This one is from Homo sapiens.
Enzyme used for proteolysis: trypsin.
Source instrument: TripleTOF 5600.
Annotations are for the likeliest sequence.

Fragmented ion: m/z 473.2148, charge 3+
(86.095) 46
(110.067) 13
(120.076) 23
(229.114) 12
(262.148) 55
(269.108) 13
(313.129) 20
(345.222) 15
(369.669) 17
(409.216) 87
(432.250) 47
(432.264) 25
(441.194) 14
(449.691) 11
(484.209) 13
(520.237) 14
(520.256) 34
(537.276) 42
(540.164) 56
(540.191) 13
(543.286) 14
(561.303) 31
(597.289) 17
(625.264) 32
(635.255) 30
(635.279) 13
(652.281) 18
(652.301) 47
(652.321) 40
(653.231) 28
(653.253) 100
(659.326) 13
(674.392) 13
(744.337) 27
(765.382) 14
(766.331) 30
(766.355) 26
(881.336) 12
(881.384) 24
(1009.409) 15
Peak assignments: 86.095 = immonium L/I; 262.148 = y2; 409.216 = y3; 520.256 = y4-NH3; 537.276 = y4; 540.164 = b5; 635.279 = y5-NH3; 652.301 = y5; 653.253 = b6; 765.382 = y6; 766.331 = b7; 1009.409 = b9
Rank 1: DDDHGILDQFSR
Confidence: 99%
Other candidates: n/a
Mods: none | Chemical formula: C59H88N18O23 | Precursor mass error: -3.1 ppm | Backbone bonds with an ion: 6 of 11 | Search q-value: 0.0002 | Measured neutral mass: 1416.623 Da